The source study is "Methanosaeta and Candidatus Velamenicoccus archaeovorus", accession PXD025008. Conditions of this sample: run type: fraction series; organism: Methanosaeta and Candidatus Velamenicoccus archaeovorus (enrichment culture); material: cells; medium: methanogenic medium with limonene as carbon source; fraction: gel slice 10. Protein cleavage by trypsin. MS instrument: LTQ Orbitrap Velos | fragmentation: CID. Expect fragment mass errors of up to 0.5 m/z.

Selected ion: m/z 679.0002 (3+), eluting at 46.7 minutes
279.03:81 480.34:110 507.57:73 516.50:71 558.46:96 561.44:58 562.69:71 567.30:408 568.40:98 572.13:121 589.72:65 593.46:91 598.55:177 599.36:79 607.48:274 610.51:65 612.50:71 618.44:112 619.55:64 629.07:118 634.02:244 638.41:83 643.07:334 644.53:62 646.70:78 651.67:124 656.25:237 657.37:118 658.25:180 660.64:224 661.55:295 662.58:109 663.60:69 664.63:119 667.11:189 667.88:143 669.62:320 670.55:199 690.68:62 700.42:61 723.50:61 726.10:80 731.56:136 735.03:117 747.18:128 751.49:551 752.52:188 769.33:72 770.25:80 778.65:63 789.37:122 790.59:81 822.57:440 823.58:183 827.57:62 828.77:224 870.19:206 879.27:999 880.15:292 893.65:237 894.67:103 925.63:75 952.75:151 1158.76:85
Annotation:
* 480.34 = y4+
* 567.30 = y5+ +S
* 751.49 = y7+ +AL
* 822.57 = y8+ +A
* 893.65 = y9+ +A
* 690.68 = y13++
* 747.18 = y14++ +L
* 828.77 = y15++ +Y
* 879.27 = y16++ +T
* 952.75 = y17++ +M(ox)
* 279.03 = b2+ +MM(ox)
* 656.25 = b5+ +TYL
* 572.13 = b9++
* 607.48 = b10++ +A
* 643.07 = b11++ +A
* 735.03 = b13++ +AL
* 778.65 = b14++ +S
* 870.19 = y16-H2O++
* 638.41 = b5-H2O+
* 598.55 = b10-H2O++
* 634.02 = b11-H2O++
* 669.62 = b12-H2O++
* 726.10 = b13-H2O++
* 568.40 = y5+ isotope
* 657.37 = b5+ isotope
* 752.52 = y7+ isotope
* 823.58 = y8+ isotope
* 894.67 = y9+ isotope
Likeliest peptide: MM(ox)TYLKDDQAAALSVYAK, probability 50% or M(ox)MTYLKDDQAAALSVYAK, probability 45%
Neutral mass: 2033.979 Da